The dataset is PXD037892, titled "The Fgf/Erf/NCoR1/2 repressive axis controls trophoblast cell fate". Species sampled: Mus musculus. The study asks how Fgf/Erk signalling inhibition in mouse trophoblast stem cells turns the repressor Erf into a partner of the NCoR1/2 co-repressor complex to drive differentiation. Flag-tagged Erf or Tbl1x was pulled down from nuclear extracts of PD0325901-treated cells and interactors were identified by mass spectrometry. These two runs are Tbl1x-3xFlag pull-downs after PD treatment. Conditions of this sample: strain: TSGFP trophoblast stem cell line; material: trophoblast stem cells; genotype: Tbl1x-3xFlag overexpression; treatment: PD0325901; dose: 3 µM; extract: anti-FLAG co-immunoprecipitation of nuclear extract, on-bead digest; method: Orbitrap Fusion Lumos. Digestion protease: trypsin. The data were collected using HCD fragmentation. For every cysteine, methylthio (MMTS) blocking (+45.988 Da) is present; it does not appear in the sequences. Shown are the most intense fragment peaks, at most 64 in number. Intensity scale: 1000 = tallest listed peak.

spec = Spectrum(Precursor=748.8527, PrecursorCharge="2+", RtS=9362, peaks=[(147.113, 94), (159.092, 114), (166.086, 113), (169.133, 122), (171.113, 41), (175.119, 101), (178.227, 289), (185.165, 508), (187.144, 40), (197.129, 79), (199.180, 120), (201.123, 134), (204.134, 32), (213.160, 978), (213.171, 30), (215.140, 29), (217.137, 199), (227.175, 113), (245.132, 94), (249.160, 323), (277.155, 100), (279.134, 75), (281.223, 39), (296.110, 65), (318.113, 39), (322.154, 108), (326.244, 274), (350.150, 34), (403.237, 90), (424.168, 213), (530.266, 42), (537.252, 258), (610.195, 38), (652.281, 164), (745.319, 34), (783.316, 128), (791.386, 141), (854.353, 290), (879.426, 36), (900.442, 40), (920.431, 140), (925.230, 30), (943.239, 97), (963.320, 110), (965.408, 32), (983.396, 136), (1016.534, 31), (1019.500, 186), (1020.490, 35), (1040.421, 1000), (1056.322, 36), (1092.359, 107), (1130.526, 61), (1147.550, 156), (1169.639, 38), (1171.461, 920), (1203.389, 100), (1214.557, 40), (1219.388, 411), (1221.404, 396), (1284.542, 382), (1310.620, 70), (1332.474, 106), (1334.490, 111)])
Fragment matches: 147.11 = y(1), 171.11 = int(LG), 185.17 = a(2), 199.18 = int(LI-CO), 213.16 = b(2), 217.14 = int(IM-CO), 227.18 = int(LI), 245.13 = int(IM), 296.11 = y(2), 318.11 = int(MGE), 326.24 = b(3), 424.17 = y(4), 537.25 = y(5), 652.28 = y(6), 783.32 = y(7), 854.35 = y(8), 983.40 = y(9), 1040.42 = y(10), 1171.46 = y(11), 1284.54 = y(12)
Interpretation: VLIMGEAMDLGACK
How sure: 99%
Formula: C62H109N15O19S4
Calculated mass: 1495.6907 Da
Mass error: +0.1 ppm
Intensity explained: 57%
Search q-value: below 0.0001
Protein match: Protein MCM10 homolog (Mcm10, Q0VBD2)
Protein positions: 394-407
Precursor neutral mass: 1495.691 Da
Residues whose order the peaks leave open: V1-L2, G11-A12